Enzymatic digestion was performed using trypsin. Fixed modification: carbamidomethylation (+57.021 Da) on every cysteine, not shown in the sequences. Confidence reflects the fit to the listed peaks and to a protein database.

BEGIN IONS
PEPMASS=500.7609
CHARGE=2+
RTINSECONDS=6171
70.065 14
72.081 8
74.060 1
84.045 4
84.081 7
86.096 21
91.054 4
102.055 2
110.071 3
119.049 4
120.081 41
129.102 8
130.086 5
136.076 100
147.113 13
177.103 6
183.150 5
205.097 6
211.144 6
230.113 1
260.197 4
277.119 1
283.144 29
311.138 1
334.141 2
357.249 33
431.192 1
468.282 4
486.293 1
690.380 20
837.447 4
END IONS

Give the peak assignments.
  70.065 immonium P
  84.045 immonium E-H2O
  84.081 immonium K-NH3
  86.096 immonium L/I
  102.055 immonium E
  120.081 immonium F
  129.102 y1-H2O+
  130.086 y1-NH3+
  136.076 immonium Y
  147.113 y1+
  177.103 internal-FG-CO
  183.150 internal-PL-CO
  205.097 internal-FG
  211.144 internal-PL
  260.197 y2+
  277.119 internal-FE
  283.144 a2+
  311.138 b2+
  334.141 internal-GFE
  357.249 y3+
  431.192 internal-GFEP
  468.282 y4-H2O+
  486.293 y4+
  690.380 y6+
  837.447 y7+

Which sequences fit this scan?
YFGFEPLK
Match confidence: 0.99
Could also be: none in contention

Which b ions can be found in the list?
b2.

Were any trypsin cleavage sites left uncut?
None were missed.

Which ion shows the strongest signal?
Assignment for m/z 136.076: immonium Y, i.e. the immonium ion of tyrosine.

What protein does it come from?
Large ribosomal subunit protein uL23 (rplW, P66119, Helicobacter pylori), residues 45 to 52.